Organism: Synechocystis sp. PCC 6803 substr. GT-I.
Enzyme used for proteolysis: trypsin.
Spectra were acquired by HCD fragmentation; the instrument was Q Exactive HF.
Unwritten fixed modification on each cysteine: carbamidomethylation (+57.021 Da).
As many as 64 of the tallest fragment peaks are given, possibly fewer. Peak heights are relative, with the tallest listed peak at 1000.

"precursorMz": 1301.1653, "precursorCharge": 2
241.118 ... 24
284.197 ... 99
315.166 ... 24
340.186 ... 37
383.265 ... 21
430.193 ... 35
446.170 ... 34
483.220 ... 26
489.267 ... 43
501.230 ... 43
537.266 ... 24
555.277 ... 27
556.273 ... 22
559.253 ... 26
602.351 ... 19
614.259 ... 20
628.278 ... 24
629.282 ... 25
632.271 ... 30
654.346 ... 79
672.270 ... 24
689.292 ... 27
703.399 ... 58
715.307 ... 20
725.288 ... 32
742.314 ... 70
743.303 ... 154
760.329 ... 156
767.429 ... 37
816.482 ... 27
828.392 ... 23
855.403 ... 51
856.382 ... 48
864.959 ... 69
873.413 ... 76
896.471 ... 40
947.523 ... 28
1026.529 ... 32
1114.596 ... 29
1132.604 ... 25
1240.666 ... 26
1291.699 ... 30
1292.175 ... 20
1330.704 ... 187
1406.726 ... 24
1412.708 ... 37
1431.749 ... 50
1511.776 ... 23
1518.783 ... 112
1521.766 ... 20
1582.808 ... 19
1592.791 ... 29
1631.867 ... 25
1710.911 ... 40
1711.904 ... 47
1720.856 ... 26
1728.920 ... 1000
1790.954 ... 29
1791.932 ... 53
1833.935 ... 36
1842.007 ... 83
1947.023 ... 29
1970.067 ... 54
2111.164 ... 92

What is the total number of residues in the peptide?
It contains 26 residues.

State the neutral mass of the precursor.
Taking the proton mass 1.00728 off the m/z and then multiplying by 2 gives 2600.316 Da.

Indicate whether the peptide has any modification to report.
No modifications to list.

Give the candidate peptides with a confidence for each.
1) NSLDAMGAIPISTPTGQMITLGDVAK (very strong, 99%)

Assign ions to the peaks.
{"315.166": "b(3)", "430.193": "b(4)", "483.220": "b(5)-H2O", "489.267": "y(5)", "501.230": "b(5)", "602.351": "y(6)", "614.259": "b(6)-H2O", "632.271": "b(6)", "672.270": "b(7)-NH3", "689.292": "b(7)", "703.399": "y(7)", "742.314": "b(8)-H2O", "743.303": "b(8)-NH3", "760.329": "b(8)", "816.482": "y(8)", "855.403": "b(9)-H2O", "856.382": "b(9)-NH3", "864.959": "y(17)++", "873.413": "b(9)", "947.523": "y(9)", "1114.596": "y(11)-H2O", "1132.604": "y(11)", "1330.704": "y(13)", "1431.749": "y(14)", "1518.783": "y(15)", "1631.867": "y(16)", "1710.911": "y(17)-H2O", "1711.904": "y(17)-NH3", "1728.920": "y(17)", "1842.007": "y(18)", "1970.067": "y(20)"}

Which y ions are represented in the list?
y5, y6, y7, y8, y9, y11, y13, y14, y15, y16, y17, y18 and y20.